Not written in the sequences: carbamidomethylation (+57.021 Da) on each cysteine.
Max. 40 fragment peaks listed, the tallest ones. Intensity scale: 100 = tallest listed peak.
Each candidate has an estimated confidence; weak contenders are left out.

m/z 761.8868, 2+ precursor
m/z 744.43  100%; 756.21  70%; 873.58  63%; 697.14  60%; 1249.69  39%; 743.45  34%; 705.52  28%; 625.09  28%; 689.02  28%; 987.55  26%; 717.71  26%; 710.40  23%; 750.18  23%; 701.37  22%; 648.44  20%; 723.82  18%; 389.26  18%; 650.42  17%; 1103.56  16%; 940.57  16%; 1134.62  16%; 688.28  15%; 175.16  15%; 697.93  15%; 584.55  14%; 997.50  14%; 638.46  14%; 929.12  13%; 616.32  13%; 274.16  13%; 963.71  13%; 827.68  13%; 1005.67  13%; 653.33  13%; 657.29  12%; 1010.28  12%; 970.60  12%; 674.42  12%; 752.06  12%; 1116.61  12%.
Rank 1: LCDFNPKSSKQAK
Assignment confidence: 99%
Mods: only the fixed ones
Molecular formula: C65H107N19O21S
Precursor mass error: -1.3 ppm
Intensity explained: 32%
Protein: Clathrin light chain (CLTA, A0A6J0TFA1)
Precursor neutral mass: 1521.759 Da
Residues the ladder does not order: P6-K7, S8-Q11
Peak identities:
ion	m/z
y8+	873.58
y11+	1249.69
y12++	705.52
b12++	689.02
y9+	987.55
y6+	648.44
b3+	389.26
b5+	650.42
y10+	1134.62
b2+	274.16
b11++	653.33
y9-NH3+	970.60
y10-H2O+	1116.61

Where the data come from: The sample comes from Pogona vitticeps. The protease here was trypsin. MS/MS acquired on Orbitrap Fusion Lumos. Fragments were measured at unit resolution, so match them within 0.5 m/z.